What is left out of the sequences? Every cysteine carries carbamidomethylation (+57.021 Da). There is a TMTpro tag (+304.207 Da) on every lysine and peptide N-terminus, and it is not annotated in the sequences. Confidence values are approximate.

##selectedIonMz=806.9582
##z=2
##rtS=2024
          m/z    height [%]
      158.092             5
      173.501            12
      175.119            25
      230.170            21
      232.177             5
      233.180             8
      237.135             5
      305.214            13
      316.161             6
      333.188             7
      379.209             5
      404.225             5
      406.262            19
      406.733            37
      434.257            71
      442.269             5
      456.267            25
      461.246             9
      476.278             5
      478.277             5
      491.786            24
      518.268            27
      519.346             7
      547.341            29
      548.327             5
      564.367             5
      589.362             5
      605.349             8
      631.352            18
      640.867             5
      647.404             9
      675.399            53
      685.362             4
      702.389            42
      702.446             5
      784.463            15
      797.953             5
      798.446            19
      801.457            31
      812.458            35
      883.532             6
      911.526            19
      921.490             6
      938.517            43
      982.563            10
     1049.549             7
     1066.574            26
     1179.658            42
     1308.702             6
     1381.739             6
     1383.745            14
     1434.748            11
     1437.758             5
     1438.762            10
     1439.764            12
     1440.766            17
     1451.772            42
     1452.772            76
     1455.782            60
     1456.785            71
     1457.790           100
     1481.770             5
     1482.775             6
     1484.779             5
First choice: ELQHVALGGAGTR, confident, 99%
Modifications: only the fixed ones; Elemental formula: C63[13C]7H118N20[15N]2O21; Precursor mass error: +0.1 ppm; Explained intensity: 54%; Backbone bonds with an ion: 11 of 12; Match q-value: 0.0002; Stretches of unproven order: G11-T12
Fragment annotation:
y1-NH3 158.092
y1 175.119
int(HV) 237.135
whole tag 305.214
y3-NH3 316.161
y3 333.188
int(LQH) 379.209
y4 404.225
a1 406.262
b1 434.257
y5 461.246
int(LQHV) 478.277
b6++ 491.786
y6 518.268
a2 519.346
b2 547.341
b7++ 548.327
b9++ 605.349
y7 631.352
b10++ 640.867
a3 647.404
b3 675.399
y8-NH3 685.362
y8 702.389
a4 784.463
precursor-H2O++ 797.953
precursor-NH3++ 798.446
y9 801.457
b4 812.458
a5 883.532
b5 911.526
y10-NH3 921.490
y10 938.517
b6 982.563
y11-NH3 1049.549
y11 1066.574
y12 1179.658

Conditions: The sample analysed here came from Rattus norvegicus. Recorded for this sample: material: whole brain. Enzyme used for proteolysis: trypsin. Peptides were fragmented with HCD and the spectra were recorded on Orbitrap Fusion.